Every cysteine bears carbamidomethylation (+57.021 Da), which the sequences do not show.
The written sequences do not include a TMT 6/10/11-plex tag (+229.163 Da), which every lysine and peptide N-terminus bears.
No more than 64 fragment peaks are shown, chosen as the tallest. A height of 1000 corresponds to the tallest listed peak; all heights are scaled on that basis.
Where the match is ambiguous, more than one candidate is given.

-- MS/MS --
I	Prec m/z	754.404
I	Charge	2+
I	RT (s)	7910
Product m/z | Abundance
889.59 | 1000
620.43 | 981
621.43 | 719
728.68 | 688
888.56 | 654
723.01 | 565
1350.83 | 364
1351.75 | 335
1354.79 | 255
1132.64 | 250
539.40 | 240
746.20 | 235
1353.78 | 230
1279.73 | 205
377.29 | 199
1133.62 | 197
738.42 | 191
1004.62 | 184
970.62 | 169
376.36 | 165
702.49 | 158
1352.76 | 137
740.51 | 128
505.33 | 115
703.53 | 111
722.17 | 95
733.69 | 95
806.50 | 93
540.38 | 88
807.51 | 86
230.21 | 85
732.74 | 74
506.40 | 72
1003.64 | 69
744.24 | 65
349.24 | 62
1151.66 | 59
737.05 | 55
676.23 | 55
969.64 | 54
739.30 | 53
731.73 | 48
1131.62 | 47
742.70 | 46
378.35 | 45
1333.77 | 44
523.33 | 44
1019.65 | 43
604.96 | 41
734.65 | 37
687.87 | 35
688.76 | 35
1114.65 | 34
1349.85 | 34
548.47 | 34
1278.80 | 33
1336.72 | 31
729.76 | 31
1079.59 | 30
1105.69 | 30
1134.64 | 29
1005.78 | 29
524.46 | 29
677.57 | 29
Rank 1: FQDWYYK
Posterior probability: 0.99
Next best: none
PTMs: only the fixed ones
Monoisotopic mass: 1506.7913 Da
Matched intensity: 33%
Source protein: Zinc finger MYM-type protein 2 (ZMYM2, Q9UBW7)
Location: 758-764
Species: Homo sapiens
Observed mass: 1506.793 Da
Order not shown by the fragments: none
What each peak is:
376.36 → y1
539.40 → y2
702.49 → y3
888.56 → y4
1003.64 → y5
1131.62 → y6
377.29 → b1
505.33 → b2
620.43 → b3
806.50 → b4
969.64 → b5
1132.64 → b6
349.24 → a1
378.35 → b1 13C
540.38 → y2 13C
1133.62 → b6 13C

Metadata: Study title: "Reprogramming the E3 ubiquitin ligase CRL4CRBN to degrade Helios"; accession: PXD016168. Sample: Homo sapiens. Experimental condition: run type: fraction series; strain: Jurkat; material: cells; health: T-cell acute lymphoblastic leukemia cell line; time: 4 hours; tmt channels: vehicle (DMSO) x3, ALV1 1 µM, ALV2 1 µM; fraction: 18. Digestion: trypsin. The spectra come from Orbitrap Fusion Lumos, and fragmentation was by CID. The fragment scans are low resolution (about ±0.5 m/z).